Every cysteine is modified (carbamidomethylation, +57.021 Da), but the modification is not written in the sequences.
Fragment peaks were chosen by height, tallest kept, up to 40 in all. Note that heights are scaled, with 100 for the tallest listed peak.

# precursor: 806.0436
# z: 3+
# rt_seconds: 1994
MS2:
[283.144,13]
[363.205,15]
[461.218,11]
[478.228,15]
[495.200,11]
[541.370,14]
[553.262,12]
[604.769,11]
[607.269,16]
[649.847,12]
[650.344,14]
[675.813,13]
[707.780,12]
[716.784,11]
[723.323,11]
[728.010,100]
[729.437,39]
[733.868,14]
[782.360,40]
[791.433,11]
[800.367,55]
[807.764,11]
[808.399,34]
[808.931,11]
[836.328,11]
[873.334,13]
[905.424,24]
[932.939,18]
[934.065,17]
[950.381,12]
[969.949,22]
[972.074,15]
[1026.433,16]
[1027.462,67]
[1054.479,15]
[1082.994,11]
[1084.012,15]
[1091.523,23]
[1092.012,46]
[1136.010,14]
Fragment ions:
363.205,b3
461.218,y7^2
478.228,b4
553.262,y4
607.269,b5
728.010,y17^3
733.868,y11^2
782.360,y18^3
800.367,precursor-NH3^3
905.424,y14^2
950.381,b8
969.949,y15^2
1027.462,y16^2
1082.994,y17-NH3^2
1091.523,y17^2
Suggested sequence: AYKDENNDVWLFRPDENYK
Certainty: 90%
Lower-ranked matches: nothing close
PTMs: none
Molecular formula: C109H154N28O35
Calculated monoisotopic mass: 2415.1131 Da
Precursor mass error: -1.7 ppm
Bonds covered: 8 of 18
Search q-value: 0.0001
Order not fixed by the main ion series: N6-D8, V9-F12, R13-D15, E16-K19

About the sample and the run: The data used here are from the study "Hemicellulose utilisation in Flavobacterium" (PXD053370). Sample origin: Flavobacterium sp. F52. Recorded for this sample: material: whole cells; medium: minimal A medium with glucose. Digested with trypsin. The measurements were made on Orbitrap Fusion.